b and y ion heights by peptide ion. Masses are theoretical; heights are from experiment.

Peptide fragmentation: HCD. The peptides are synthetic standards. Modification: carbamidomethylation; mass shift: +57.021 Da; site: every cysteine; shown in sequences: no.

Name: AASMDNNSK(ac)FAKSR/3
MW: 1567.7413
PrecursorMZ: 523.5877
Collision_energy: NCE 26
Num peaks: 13
143.08 18 b2
230.11 6 b3
262.15 3 y2
433.25 2 y7(2+)
461.28 1 y4
490.27 3 y8(2+)
547.29 15 y9(2+)
604.80 61 y10(2+)
608.35 3 y5
670.32 27 y11(2+)
713.84 100 y12(2+)
749.36 11 y13(2+)
865.49 2 y7

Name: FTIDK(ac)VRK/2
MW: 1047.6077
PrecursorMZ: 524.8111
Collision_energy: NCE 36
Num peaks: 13
147.11 17 y1
249.12 26 b2
286.70 6 y4(2+)
303.21 8 y2
344.21 10 y5(2+)
400.75 23 y6(2+)
402.28 13 y3
451.28 20 y7(2+)
477.23 1 b4
572.39 38 y4
687.41 100 y5
800.50 87 y6
901.55 36 y7

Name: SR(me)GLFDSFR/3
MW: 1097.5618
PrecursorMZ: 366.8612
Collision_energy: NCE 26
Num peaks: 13
158.09 4 b3(2+)
175.12 17 y1
205.11 4 y3(2+)
258.16 4 b2
315.18 22 b3
322.19 26 y2
336.16 1 y5(2+)
409.22 82 y3
428.26 100 b4
524.25 98 y4
575.33 18 b5
671.31 12 y5
690.36 9 b6

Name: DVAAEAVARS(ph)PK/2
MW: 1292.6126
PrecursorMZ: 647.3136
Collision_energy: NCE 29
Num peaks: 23
147.11 9 y1
215.10 84 b2
244.17 74 y2
286.14 100 b3
357.18 44 b4
404.71 8 y7(2+)
411.16 14 y3
469.23 10 y8(2+)
486.22 25 b5
504.75 39 y9(2+)
540.27 78 y10(2+)
557.26 29 b6
567.27 13 y4
589.80 50 y11(2+)
638.30 70 y5
656.33 10 b7
737.37 33 y6
808.41 60 y7
883.46 20 b9
937.45 33 y8
1008.49 37 y9
1050.46 22 b10
1079.52 29 y10

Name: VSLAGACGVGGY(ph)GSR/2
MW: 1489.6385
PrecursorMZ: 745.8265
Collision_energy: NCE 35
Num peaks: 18
175.12 12 y1
187.11 18 b2
262.15 2 y2
300.19 10 b3
319.17 7 y3
371.23 2 b4
496.69 5 y9(2+)
562.20 3 y4
619.22 17 y5
676.25 100 y6
775.31 20 y7
832.33 71 y8
992.37 38 y9
1063.40 26 y10
1120.42 88 y11
1191.46 41 y12
1304.55 4 y13
1391.58 2 y14

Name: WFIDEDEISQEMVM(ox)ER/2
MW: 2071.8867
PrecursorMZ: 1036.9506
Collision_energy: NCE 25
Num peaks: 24
175.12 10 y1
304.16 5 y2
334.15 50 b2
447.24 11 b3
451.20 31 y3
550.27 20 y4
562.27 5 b4
681.31 15 y5
691.31 10 b5
806.34 10 b6
810.35 21 y6
870.38 15 y14(2+)
935.38 18 b7
938.41 22 y7
1025.44 100 y8
1048.46 16 b8
1138.52 32 y9
1267.57 16 y10
1382.59 25 y11
1511.64 11 y12
1523.64 4 b12
1622.70 4 b13
1626.66 33 y13
1739.75 21 y14

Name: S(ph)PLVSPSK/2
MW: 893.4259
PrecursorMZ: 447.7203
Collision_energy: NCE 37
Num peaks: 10
147.11 27 y1
234.14 19 y2
265.06 1 b2
331.20 100 y3
364.22 11 y7(2+)
378.14 7 b3
418.23 69 y4
517.30 60 y5
630.38 29 y6
727.43 6 y7

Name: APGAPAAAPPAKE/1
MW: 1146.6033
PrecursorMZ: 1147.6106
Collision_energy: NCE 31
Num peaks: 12
169.10 3 b2
226.12 5 b3
297.16 3 b4
444.25 6 y4
465.25 6 b6
536.28 11 b7
541.30 100 y5
607.32 16 b8
612.34 6 y6
704.37 5 b9
851.46 12 y9
979.52 5 y11